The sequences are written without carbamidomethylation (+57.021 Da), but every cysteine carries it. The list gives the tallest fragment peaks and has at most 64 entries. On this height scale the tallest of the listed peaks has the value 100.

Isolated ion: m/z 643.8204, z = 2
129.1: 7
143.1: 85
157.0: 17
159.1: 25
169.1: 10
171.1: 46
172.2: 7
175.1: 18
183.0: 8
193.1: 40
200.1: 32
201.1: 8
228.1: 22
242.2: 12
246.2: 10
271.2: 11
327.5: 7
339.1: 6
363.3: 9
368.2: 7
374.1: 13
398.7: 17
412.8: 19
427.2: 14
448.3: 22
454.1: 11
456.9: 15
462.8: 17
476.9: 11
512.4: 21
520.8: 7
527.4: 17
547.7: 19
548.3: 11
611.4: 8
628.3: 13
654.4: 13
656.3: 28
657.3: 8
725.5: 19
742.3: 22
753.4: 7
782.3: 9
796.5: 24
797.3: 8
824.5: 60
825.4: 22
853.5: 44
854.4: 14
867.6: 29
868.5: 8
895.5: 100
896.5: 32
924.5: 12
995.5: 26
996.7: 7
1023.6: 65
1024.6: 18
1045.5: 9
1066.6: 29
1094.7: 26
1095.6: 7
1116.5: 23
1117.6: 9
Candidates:
- AVAEREPAAQASS (99%)
Chemical formula: C52H87N17O21
Precursor mass error: +0.0 ppm
Matched intensity: 60%
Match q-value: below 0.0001
Taxon: Mycolicibacterium smegmatis
Assigned peaks:
193.1 → y2
1045.5 → y10
1116.5 → y11
171.1 → b2
242.2 → b3
527.4 → b5
656.3 → b6
753.4 → b7
824.5 → b8
412.8 → b8^2
895.5 → b9
448.3 → b9^2
1023.6 → b10
512.4 → b10^2
1094.7 → b11
175.1 → y2-H2O
246.2 → y3-H2O
742.3 → y8-H2O
368.2 → b7-H2O^2
143.1 → a2
796.5 → a8
995.5 → a10
657.3 → b6 iso1
825.4 → b8 iso1
896.5 → b9 iso1
1024.6 → b10 iso1
1095.6 → b11 iso1
1117.6 → y11 iso1

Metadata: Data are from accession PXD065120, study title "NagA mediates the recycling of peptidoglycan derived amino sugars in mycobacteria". Sample organism: Mycolicibacterium smegmatis. Conditions of this sample: material: whole cells; medium: Middlebrook 7H9; time: mid-exponential phase (OD600 0.8); genotype: nagA deletion mutant. The proteins were cleaved with trypsin. The instrument was Orbitrap Fusion. The fragment scans are low resolution (about ±0.5 m/z).